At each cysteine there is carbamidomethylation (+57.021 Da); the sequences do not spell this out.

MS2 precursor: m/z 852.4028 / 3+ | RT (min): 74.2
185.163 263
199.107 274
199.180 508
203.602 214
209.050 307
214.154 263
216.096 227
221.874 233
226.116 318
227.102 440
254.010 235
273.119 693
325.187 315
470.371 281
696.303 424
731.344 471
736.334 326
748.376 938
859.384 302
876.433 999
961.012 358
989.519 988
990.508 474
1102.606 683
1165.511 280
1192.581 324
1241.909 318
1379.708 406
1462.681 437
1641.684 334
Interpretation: QSPSGPEAFGSMGGYLIQGQEMKR - 0.90
PTMs: none
Chemical formula: C109H171N31O36S2
Calculated mass: 2554.1944 Da
Share of listed intensity explained: 37%
Bonds covered: 6 of 23
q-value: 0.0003
Protein: Uncharacterized protein (NITMOv2_1154, A0A0K2G9G9)
Position in protein: 296-319
Order not shown by the fragments: Q1-S2, P3-M12, G13-Y15, G19-R24
Peak labels:
876.433: y7
989.519: y8
748.376: y6
1102.606: y9
731.344: y6-NH3
1379.708: y12
216.096: b2

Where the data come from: The biological material was derived from Nitrospira moscoviensis. Experimental condition: run type: fraction series; strain: M-1; genome: NZ_CP011801.1; material: cells; medium: NOB mineral salts medium with nitrite; setting: membrane bioreactor, steady state; extract: soluble protein fraction, high pH reversed-phase fractionated; fraction: high pH fraction 6. Proteolysis: trypsin. Which instrument? Q Exactive.